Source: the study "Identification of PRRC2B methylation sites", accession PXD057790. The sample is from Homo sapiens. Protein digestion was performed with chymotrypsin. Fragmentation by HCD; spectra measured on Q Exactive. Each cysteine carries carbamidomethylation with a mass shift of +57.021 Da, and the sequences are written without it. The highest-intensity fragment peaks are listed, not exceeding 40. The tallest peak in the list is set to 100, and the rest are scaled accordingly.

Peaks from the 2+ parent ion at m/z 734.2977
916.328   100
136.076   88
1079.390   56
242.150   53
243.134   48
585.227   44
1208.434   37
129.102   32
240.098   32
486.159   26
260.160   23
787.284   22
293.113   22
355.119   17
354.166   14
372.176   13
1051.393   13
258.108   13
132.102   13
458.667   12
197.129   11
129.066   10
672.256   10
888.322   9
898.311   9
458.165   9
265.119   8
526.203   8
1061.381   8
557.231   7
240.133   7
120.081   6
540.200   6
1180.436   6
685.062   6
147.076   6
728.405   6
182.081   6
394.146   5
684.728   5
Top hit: CGHMVSDEYEQL 99%
PTMs: only the fixed ones
Formula: C60H90N16O23S2
Calculated monoisotopic mass: 1466.5806 Da
Error: +0.2 ppm
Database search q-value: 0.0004
From protein: Large ribosomal subunit protein uL16 (RPL10, P27635)
Position in protein: 49-60
Precursor neutral mass: 1466.581 Da
Fragment ions:
916.328   100 [b8]
136.076   88 [immonium Y]
1079.390   56 [b9]
242.150   53 [y2-H2O]
243.134   48 [y2-NH3]
585.227   44 [b5]
1208.434   37 [b10]
129.102   32 [?]
240.098   32 [int EQ-H2O]
486.159   26 [b4]
260.160   23 [y2]
787.284   22 [b7]
293.113   22 [int EY]
355.119   17 [b3]
354.166   14 [?]
372.176   13 [y3-NH3]
1051.393   13 [a9]
258.108   13 [int EQ]
132.102   13 [y1]
458.667   12 [b8++]
197.129   11 [?]
129.066   10 [?]
672.256   10 [b6]
888.322   9 [?]
898.311   9 [b8-H2O]
458.165   9 [a4]
265.119   8 [int EY-CO]
526.203   8 [?]
1061.381   8 [b9-H2O]
557.231   7 [a5]
240.133   7 [?]
120.081   6 [?]
540.200   6 [b9++]
1180.436   6 [a10]
685.062   6 [?]
147.076   6 [?]
728.405   6 [?]
182.081   6 [?]
394.146   5 [b7++]
684.728   5 [?]